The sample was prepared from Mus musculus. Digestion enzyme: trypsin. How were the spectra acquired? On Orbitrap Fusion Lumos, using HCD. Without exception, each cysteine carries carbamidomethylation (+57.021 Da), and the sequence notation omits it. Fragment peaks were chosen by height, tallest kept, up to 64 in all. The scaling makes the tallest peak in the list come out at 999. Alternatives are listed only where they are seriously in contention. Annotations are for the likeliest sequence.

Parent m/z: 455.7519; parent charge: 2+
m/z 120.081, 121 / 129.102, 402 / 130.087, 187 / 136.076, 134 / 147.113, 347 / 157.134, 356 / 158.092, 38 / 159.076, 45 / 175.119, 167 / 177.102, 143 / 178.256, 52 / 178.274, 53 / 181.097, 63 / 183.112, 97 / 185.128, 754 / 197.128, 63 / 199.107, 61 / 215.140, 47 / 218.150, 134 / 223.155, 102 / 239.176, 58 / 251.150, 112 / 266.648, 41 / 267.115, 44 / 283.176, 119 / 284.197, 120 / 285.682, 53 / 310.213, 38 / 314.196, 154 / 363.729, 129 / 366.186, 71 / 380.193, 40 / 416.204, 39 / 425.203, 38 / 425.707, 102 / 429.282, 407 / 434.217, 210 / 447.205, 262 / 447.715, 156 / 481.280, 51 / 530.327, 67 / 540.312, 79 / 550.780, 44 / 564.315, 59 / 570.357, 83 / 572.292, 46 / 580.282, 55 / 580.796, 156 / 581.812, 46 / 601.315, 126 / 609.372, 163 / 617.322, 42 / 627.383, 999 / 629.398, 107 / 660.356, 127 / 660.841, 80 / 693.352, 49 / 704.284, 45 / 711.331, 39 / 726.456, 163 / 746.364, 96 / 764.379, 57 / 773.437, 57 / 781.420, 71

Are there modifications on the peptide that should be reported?
No.

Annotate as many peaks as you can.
[(147.113, "y1"), (218.150, "y2"), (660.356, "y6"), (773.437, "y7"), (251.150, "b2"), (380.193, "b3"), (564.315, "b5"), (693.352, "b6"), (764.379, "b7"), (129.102, "y1-H2O"), (130.087, "y1-NH3"), (223.155, "a2")]

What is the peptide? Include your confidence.
HLELAEAK, very high

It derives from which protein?
Transmembrane protein 191 (Tmem191, Q9JJB1), residues 138 to 145.